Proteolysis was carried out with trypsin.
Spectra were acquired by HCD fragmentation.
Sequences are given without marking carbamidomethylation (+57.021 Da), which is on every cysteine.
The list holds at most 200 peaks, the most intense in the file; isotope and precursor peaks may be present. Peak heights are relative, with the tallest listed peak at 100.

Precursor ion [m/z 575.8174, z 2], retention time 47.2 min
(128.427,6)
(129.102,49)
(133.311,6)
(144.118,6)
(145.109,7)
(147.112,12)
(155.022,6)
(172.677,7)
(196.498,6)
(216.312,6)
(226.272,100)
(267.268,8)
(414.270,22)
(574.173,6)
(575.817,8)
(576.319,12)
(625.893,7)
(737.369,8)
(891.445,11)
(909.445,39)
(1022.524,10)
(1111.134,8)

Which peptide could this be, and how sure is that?
KLTCSFPGIK
Estimated probability: 99%
Runners-up: none found

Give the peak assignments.
- 129.102: y(1)-H2O
- 909.445: y(8)
- 414.270: y(4)
- 147.112: y(1)
- 891.445: b(8)
- 1022.524: y(9)
- 575.817: precursor^2
- 737.369: b(6)

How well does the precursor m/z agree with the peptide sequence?
m/z calculated: 575.8181. Resulting error: -1.2 ppm.

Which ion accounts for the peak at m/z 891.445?
The annotation at m/z 891.445 is b(8), which stands for the first 8 residues (KLTCSFPG), charge 1+.

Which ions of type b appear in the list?
b6 and b8.